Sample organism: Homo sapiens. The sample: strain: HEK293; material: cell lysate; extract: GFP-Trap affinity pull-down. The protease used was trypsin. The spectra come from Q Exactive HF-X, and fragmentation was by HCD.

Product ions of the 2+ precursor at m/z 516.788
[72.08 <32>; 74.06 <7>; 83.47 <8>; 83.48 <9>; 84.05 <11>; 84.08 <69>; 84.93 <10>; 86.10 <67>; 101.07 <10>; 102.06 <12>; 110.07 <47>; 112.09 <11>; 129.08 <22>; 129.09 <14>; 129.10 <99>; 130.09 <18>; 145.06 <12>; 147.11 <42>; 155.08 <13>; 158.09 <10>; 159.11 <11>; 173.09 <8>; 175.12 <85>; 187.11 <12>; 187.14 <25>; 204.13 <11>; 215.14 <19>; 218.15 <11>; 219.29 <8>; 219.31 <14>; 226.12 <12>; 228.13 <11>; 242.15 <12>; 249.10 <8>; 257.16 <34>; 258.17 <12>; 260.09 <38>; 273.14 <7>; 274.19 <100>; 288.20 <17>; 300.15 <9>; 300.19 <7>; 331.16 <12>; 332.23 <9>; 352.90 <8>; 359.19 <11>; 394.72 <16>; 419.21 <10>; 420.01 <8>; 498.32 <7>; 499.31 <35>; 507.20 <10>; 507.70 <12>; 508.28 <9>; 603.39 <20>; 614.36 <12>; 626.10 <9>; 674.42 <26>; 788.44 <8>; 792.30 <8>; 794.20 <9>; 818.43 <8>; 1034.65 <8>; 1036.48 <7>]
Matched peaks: 147.11: y1 +K, 204.13: y2 +G, 332.23: y3 +K, 603.39: y6 +TGL, 674.42: y7 +A, 145.06: b2 +SG, 260.09: b3 +D, 129.10: y1-H2O, 130.09: y1-NH3, 187.11: y2-NH3, 508.28: precursor-NH3(2+), 72.08: Imm-V, 74.06: Imm-T, 84.08: Imm-K-NH3, 86.10: Imm-L/I
Putative peptide: SGDVATGLKGK (prob. 99%)
Cleavages seen: 7 of 10
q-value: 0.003
Protein match: Tetratricopeptide repeat protein 27 (TTC27, Q6P3X3)
Residues: 683-693
Neutral mass: 1031.561 Da